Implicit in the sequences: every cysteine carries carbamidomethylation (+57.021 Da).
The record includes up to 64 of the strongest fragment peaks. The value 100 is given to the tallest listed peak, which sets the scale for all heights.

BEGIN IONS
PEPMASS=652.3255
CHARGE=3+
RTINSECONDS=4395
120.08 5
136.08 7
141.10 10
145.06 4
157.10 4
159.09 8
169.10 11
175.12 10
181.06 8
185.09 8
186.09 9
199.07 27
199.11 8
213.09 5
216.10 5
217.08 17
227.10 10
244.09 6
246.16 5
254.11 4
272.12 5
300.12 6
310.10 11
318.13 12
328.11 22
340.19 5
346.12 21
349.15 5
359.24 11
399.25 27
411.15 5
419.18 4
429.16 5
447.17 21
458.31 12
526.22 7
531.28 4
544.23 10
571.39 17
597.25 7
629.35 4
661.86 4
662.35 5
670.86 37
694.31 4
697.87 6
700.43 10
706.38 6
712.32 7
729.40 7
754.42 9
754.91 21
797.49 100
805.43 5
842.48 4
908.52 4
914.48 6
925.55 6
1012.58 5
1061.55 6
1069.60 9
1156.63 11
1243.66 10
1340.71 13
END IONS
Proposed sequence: [+42.0106]-SSETPAPSSGSQPELVLAR
Chance of being right: 99%
Molecular formula: C82H135N23O32 | Monoisotopic mass: 1953.9643 Da | Error: -4.9 ppm | Matched intensity: 80% | Bonds covered: 17 of 18 | From protein: RDD family protein (NVIE_011420, A0A060HQC1) | Species: Nitrososphaera viennensis | Observed mass: 1953.955 Da | Order not shown by the fragments: S1-S2
Identified fragments: {"int. PA-CO": 141.10, "int. SG": 145.06, "int. PS-CO": 157.10, "int. PA": 169.10, "y1": 175.12, "int. PS": 185.09, "b2-H2O": 199.07, "int. TP": 199.11, "int. SQ": 216.10, "b2": 217.08, "int. PE": 227.10, "y2": 246.16, "int. PSS-H2O": 254.11, "int. PSS": 272.12, "a3": 318.13, "b3-H2O": 328.11, "int. PEL": 340.19, "b3": 346.12, "y3": 359.24, "y7²⁺": 399.25, "a4": 419.18, "b4-H2O": 429.16, "b4": 447.17, "y4": 458.31, "int. PSSGSQ": 544.23, "y5": 571.39, "b6-H2O": 597.25, "y13-H2O²⁺": 661.86, "y13-NH3²⁺": 662.35, "y13²⁺": 670.86, "y6": 700.43, "y14²⁺": 706.38, "y15²⁺": 754.91, "y7": 797.49, "y16²⁺": 805.43, "y8-NH3": 908.52, "y8": 925.55, "y9": 1012.58, "y10": 1069.60, "y11": 1156.63, "y12": 1243.66, "y13": 1340.71}

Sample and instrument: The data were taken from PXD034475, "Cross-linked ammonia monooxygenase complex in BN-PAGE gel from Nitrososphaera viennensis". The origin of the sample is Nitrososphaera viennensis EN76. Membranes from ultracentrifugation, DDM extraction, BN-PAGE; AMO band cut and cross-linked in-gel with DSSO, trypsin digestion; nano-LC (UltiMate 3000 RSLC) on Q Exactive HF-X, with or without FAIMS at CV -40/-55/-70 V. The sample: strain: EN76; material: membrane protein complex (ammonia monooxygenase band); treatment: DSSO cross-linking; medium: freshwater medium with ammonium chloride and pyruvate, continuous culture; extract: DDM membrane extract, BN-PAGE band 7. The protein sample was treated with trypsin for digestion. Fragmentation type: HCD.